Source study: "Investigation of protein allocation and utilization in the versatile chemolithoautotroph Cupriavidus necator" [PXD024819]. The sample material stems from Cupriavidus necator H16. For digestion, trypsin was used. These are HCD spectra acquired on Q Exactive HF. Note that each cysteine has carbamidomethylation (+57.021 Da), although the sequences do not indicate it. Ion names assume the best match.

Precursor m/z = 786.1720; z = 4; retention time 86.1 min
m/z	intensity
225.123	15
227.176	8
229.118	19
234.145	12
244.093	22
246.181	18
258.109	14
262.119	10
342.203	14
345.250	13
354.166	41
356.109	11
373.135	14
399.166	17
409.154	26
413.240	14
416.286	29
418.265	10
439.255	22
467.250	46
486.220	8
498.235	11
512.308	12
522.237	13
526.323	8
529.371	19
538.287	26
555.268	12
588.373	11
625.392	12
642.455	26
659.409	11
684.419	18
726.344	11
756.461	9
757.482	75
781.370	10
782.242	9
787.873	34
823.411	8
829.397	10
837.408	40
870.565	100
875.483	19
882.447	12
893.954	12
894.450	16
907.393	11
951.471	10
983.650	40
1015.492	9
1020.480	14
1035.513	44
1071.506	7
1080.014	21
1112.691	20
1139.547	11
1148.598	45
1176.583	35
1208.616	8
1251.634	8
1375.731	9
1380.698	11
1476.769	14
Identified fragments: 246.18 [y2], 345.25 [y3], 416.29 [y4], 529.37 [y5], 642.46 [y6], 757.48 [y7], 870.57 [y8], 983.65 [y9], 1112.69 [y10], 262.12 [b2], 409.15 [b3], 522.24 [b4], 907.39 [b7], 1020.48 [b8], 1176.58 [b9], 787.87 [b12++], 837.41 [b13++], 893.95 [b14++], 951.47 [b15++], 1015.49 [b16++], 1080.01 [b17++], 1071.51 [b17-NH3++], 227.18 [internal IL], 229.12 [internal LD], 244.09 [internal DQ], 258.11 [internal EQ], 342.20 [internal ILD], 373.14 [internal DQE], 399.17 [internal PWD], 413.24 [internal DLLA], 486.22 [internal LDQE], 498.24 [internal PWDV], 555.27 [internal RPWD], 726.34 [internal PWDVLD], 894.45 [b14++ M+1]
Likeliest peptide: FNM[+15.9949]IEQQIRPWDVLDQEILDLLAVVK [99%]
Mods: oxidation on M3
Calculated mass: 3140.6580 Da
Precursor mass error: +0.3 ppm
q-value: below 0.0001
Residues the ladder does not order: F1-N2, E5-Q7, P10-D12, V25-K26